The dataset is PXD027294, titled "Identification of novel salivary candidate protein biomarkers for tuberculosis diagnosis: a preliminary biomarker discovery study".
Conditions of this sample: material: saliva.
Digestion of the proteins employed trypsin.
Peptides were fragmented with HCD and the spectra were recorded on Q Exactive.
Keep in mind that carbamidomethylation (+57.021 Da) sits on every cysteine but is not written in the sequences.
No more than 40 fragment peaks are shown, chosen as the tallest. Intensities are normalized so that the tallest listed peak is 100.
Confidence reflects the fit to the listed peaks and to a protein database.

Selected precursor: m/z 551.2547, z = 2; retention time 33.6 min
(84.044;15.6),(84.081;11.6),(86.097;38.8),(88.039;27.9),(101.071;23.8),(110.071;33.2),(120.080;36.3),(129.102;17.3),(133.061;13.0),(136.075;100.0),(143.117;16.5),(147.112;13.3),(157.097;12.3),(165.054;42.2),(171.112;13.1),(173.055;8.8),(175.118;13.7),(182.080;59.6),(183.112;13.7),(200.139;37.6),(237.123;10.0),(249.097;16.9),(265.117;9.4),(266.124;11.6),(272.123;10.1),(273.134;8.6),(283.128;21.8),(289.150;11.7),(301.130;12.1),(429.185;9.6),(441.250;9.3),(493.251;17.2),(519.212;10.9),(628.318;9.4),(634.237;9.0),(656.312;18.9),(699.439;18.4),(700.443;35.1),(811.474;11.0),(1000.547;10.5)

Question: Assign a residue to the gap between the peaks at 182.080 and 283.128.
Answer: Subtraction gives 101.048, which matches the residue mass of threonine (T) (101.048).

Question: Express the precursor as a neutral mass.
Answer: 1100.495 Da, where the mass equals 2 times (m/z − 1.00728).

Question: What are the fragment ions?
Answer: 182.08 (y1), 283.13 (y2), 493.25 (b4), 656.31 (b5), 265.12 (y2-H2O), 429.19 (y6-NH3²⁺), 200.14 (a2), 628.32 (a5), 266.12 (int. QH), 273.13 (int. HY-CO), 301.13 (int. HY), 84.04 (immonium Q-NH3), 86.10 (immonium L/I), 101.07 (immonium Q), 110.07 (immonium H), 136.08 (immonium Y)

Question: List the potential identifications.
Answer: NLQHYYTY - 0.98

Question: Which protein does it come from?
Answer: Carbonic anhydrase 6 (CA6, P23280), residues 208 to 215.

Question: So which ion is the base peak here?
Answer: The peak at m/z 136.075 is assigned to immonium Y, which represents the immonium ion of tyrosine.